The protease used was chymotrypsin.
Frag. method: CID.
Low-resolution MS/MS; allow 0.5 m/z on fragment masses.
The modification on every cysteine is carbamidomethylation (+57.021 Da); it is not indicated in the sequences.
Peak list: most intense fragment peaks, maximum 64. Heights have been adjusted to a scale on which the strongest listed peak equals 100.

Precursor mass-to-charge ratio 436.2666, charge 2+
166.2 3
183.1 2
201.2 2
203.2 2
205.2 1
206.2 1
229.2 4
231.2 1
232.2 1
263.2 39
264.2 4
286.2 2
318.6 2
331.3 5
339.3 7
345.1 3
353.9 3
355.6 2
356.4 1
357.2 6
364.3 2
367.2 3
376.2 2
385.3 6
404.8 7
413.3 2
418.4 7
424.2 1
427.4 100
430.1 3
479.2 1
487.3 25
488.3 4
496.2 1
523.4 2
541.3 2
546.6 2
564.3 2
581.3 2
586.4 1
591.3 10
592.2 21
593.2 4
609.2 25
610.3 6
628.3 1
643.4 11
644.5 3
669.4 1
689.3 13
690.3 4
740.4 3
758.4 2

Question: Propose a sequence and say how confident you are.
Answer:
1. LDGVGVKAL [99%]

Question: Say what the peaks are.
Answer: 331.3 [y3 +KAL] | 487.3 [y5 +GV] | 643.4 [y7 +GV] | 229.2 [b2 +LD] | 385.3 [b4 +GV] | 541.3 [b6 +GV] | 413.3 [y4-17] | 367.2 [b4-18] | 523.4 [b6-18] | 357.2 [a4] | 427.4 [p-18^2+] | 488.3 [y5 iso1] | 644.5 [y7 iso1]

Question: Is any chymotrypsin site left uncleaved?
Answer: 1; cleavage was missed after L1.

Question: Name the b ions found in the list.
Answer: b2, b4 and b6.